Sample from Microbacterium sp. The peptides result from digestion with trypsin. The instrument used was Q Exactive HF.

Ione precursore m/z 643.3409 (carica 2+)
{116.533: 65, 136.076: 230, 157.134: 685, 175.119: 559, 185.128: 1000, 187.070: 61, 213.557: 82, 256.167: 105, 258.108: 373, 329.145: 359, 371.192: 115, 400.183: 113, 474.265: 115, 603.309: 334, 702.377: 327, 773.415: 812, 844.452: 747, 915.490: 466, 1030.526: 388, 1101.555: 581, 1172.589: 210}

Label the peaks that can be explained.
{"y1": 175.119, "y4": 474.265, "y5": 603.309, "y6": 702.377, "y7": 773.415, "y8": 844.452, "y9": 915.490, "y10": 1030.526, "y11": 1101.555, "y12": 1172.589, "b2": 185.128, "b3": 256.167, "b4": 371.192, "a2": 157.134, "internal-AD": 187.070, "internal-AAD": 258.108, "internal-AADA": 329.145}

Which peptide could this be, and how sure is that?
IAADAAAVEALDR
Certainty: 99%

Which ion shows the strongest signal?
mz=185.128; ion=b2; description=the first 2 residues (IA), charge 1+

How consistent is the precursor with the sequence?
The error is -0.1 ppm relative to the theoretical m/z of 643.3410.

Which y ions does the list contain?
y1, y4, y5, y6, y7, y8, y9, y10, y11 and y12.